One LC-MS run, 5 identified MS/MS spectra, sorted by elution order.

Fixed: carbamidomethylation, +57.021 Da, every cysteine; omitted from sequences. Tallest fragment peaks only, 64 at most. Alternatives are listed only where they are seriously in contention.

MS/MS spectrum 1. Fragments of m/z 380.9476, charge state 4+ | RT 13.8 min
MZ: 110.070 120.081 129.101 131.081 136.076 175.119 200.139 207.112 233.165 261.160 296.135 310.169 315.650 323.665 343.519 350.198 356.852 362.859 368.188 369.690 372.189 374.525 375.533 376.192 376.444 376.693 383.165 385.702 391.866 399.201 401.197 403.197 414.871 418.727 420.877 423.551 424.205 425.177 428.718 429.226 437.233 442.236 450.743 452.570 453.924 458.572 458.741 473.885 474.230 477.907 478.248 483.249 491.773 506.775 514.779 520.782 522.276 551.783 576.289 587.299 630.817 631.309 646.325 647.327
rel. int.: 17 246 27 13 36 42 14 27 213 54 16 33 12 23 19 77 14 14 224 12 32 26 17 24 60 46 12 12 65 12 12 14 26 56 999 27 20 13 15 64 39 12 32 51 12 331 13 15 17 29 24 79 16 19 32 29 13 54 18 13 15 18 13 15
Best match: FLSAHEHPSSPRR
Chance of being right: 0.99
Ions assigned:
  175.119 y1 +R
  350.198 y6^2
  418.727 y7^2 +H
  483.249 y8^2 +E
  551.783 y9^2 +H
  368.188 y9^3
  587.299 y10^2 +A
  391.866 y10^3
  630.817 y11^2 +S
  420.877 y11^3
  458.572 y12^3 +L
  261.160 b2 +FL
  233.165 a2
  376.444 precursor-H2O^4
  376.693 precursor-NH3^4
  296.135 int SAH
  425.177 int SAHE
  110.070 imm H
  120.081 imm F

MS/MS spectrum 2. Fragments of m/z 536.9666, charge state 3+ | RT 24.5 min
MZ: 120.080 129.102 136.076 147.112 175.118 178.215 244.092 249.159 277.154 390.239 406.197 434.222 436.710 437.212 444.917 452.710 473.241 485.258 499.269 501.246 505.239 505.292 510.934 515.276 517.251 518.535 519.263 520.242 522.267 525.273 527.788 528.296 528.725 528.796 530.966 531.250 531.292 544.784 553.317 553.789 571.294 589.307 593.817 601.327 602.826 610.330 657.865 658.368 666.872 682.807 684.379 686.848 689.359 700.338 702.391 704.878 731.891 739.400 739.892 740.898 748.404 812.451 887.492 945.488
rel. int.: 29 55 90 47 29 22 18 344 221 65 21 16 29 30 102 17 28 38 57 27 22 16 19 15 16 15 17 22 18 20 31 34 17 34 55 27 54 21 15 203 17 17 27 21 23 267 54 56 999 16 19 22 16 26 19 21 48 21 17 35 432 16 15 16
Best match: LYLIHERIHTGEK
Chance of being right: 0.99
Ions assigned:
  147.112 y1 +K
  434.222 y4 +TGE
  485.258 y8^2
  553.789 y9^2 +H
  610.330 y10^2 +I
  666.872 y11^2 +L
  444.917 y11^3
  748.404 y12^2 +Y
  499.269 y12^3
  277.154 b2 +LY
  390.239 b3 +L
  731.891 b12^2
  129.102 y1-H2O
  544.784 y9-H2O^2
  601.327 y10-H2O^2
  657.865 y11-H2O^2
  739.400 y12-H2O^2
  739.892 y12-NH3^2
  658.368 b11-H2O^2
  249.159 a2
  530.966 precursor-H2O^3
  531.292 precursor-NH3^3
  136.076 imm Y

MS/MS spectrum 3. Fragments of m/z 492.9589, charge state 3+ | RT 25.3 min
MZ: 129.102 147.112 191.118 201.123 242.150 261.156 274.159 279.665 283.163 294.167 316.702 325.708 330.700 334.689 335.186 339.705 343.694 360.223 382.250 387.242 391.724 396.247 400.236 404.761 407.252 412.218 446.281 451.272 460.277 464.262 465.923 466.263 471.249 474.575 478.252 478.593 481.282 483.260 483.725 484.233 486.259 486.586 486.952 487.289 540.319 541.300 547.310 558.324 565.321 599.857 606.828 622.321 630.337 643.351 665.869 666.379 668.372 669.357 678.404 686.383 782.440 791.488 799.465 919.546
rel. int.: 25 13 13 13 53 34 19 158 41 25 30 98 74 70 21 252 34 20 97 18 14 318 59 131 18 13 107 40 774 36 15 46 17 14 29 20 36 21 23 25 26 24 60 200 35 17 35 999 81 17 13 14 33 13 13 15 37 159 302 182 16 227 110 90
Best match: RHLGTLLQPTVNK
Chance of being right: 0.99
Ions assigned:
  147.112 y1 +K
  261.156 y2 +N
  360.223 y3 +V
  558.324 y5 +PT
  279.665 y5^2
  686.383 y6 +Q
  343.694 y6^2
  799.465 y7 +L
  400.236 y7^2
  294.167 b2 +RH
  407.252 b3 +L
  565.321 b5 +GT
  283.163 b5^2
  678.404 b6 +L
  339.705 b6^2
  791.488 b7 +L
  396.247 b7^2
  919.546 b8 +Q
  460.277 b8^2
  129.102 y1-H2O
  540.319 y5-H2O
  541.300 y5-NH3
  668.372 y6-H2O
  669.357 y6-NH3
  334.689 y6-H2O^2
  782.440 y7-NH3
  391.724 y7-NH3^2
  547.310 b5-H2O
  274.159 b5-H2O^2
  330.700 b6-H2O^2
  387.242 b7-H2O^2
  451.272 b8-H2O^2
  599.857 b11-H2O^2
  486.952 precursor-H2O^3
  487.289 precursor-NH3^3
  201.123 int TV
  242.150 int LQ
  412.218 int PTVN

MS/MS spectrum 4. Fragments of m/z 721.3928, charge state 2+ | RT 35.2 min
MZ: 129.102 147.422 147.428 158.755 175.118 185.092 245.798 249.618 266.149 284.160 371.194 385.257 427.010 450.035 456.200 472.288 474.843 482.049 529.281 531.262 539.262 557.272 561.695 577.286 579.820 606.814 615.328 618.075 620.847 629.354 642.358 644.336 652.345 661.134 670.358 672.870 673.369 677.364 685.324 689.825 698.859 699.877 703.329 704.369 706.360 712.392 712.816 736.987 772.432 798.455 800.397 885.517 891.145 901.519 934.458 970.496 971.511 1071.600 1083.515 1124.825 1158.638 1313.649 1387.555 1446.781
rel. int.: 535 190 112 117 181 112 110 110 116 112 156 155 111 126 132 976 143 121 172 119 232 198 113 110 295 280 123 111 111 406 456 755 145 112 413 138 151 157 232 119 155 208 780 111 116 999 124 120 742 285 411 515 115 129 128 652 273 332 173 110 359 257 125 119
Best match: PSVSWIKGDSPLR
Chance of being right: 0.99
Ions assigned:
  175.118 y1 +R
  385.257 y3 +PL
  472.288 y4 +S
  644.336 y6 +GD
  772.432 y7 +K
  885.517 y8 +I
  1071.600 y9 +W
  1158.638 y10 +S
  579.820 y10^2
  629.354 y11^2 +V
  672.870 y12^2 +S
  185.092 b2 +PS
  284.160 b3 +V
  371.194 b4 +S
  557.272 b5 +W
  670.358 b6 +I
  798.455 b7 +K
  970.496 b9 +GD
  620.847 y11-NH3^2
  266.149 b3-H2O
  539.262 b5-H2O
  652.345 b6-H2O
  529.281 a5
  712.392 precursor-H2O^2
  673.369 y12^2 isotope

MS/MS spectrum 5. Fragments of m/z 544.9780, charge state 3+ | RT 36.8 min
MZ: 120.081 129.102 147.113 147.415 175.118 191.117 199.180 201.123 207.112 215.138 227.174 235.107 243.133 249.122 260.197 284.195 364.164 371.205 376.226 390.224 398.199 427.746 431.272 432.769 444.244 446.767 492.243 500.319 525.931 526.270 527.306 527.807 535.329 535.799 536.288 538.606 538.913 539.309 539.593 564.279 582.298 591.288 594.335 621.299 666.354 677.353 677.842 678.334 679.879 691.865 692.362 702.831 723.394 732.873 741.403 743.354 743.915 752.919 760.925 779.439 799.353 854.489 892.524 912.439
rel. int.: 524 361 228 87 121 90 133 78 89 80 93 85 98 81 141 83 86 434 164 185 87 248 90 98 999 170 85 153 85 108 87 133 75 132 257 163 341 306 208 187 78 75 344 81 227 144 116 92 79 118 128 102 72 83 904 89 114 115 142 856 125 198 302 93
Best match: LPRPDSLIFYRQK
Chance of being right: 0.99
Ions assigned:
  147.113 y1 +K
  431.272 y3 +RQ
  594.335 y4 +Y
  741.403 y5 +F
  371.205 y5^2
  854.489 y6 +I
  427.746 y6^2
  527.807 y8^2 +SL
  666.354 b6
  779.439 b7 +L
  390.224 b7^2
  892.524 b8 +I
  446.767 b8^2
  679.879 b11^2 +FYR
  743.915 b12^2 +Q
  129.102 y1-H2O
  175.118 b3-H2O^2
  539.309 precursor-NH3^3
  199.180 int LI-CO
  201.123 int SL
  227.174 int LI
  120.081 imm F

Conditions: Conditions of this sample: run type: standard. Fragmentation was done with HCD. No biological sample was used; the peptides were synthesised.